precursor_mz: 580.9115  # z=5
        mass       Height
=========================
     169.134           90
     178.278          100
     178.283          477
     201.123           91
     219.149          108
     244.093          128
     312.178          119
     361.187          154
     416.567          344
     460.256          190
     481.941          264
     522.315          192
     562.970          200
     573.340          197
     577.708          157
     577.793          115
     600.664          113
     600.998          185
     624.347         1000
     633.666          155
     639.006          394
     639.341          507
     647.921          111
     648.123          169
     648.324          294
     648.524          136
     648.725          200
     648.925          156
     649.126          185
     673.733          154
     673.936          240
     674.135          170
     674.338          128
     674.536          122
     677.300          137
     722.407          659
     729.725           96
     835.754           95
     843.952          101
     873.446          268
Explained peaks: 312.178 (y2 +HR), 522.315 (y4 +PI), 624.347 (y11(2+)), 416.567 (y11(3+)), 722.407 (y13(2+) +PV), 481.941 (y13(3+)), 843.952 (y15(2+) +NE), 562.970 (y15(3+)), 600.664 (y16(3+) +L), 639.006 (y17(3+) +D), 361.187 (b3 +VFN), 460.256 (b4 +V), 573.340 (b5 +L), 873.446 (b8 +GEN), 219.149 (a2), 244.093 (int EN), 600.998 (y16(3+) isotope), 639.341 (y17(3+) isotope)
Assignment: VFNVLGENIDLNEPVPADAKKDPIHR [0.90]
Chemical formula: C129H206N36O40 | Intensity explained: 59% | Bond coverage: 11 of 25 | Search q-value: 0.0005 | Precursor neutral mass: 2899.521 Da

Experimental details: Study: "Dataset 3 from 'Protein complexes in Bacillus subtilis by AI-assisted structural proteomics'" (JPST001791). Sample species: Bacillus subtilis subsp. subtilis str. 168. Conditions of this sample: strain: 168; material: cells, soluble proteome; treatment: in-cell crosslinking with DSSO; extract: crosslinked peptides enriched by cation exchange and size exclusion chromatography. The sample was digested using trypsin. Instrument of acquisition: Orbitrap Fusion Lumos.